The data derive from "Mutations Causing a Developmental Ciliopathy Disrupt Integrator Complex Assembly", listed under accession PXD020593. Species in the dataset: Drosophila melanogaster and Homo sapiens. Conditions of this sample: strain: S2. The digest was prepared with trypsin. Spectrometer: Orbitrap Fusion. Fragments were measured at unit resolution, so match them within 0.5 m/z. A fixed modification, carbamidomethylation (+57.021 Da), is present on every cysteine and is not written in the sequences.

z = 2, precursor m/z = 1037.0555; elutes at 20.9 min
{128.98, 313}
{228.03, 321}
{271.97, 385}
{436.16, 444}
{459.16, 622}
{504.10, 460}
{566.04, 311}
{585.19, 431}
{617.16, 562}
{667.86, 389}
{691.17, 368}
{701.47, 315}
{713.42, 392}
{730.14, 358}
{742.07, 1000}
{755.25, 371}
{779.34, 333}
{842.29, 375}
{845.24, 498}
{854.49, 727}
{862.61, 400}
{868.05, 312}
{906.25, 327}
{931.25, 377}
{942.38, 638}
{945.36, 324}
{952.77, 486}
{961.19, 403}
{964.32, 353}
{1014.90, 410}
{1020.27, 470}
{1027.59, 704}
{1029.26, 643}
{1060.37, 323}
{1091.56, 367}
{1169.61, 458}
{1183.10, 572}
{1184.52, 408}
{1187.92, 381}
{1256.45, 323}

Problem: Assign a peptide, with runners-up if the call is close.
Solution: KFNNLLSSGAVTVTGPSQPR
Certainty: 0.99

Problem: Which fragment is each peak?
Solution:
  271.97 y2
  942.38 y9
  1169.61 y12
  585.19 y12²⁺
  1256.45 y13
  842.29 y17²⁺
  504.10 b4
  617.16 b5
  730.14 b6

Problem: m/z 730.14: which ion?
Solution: The annotation at m/z 730.14 is b6, which stands for the first 6 residues (KFNNLL), charge 1+.

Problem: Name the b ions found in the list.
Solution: b4, b5 and b6.

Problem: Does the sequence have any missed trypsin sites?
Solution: Yes; the enzyme missed 1, after K1.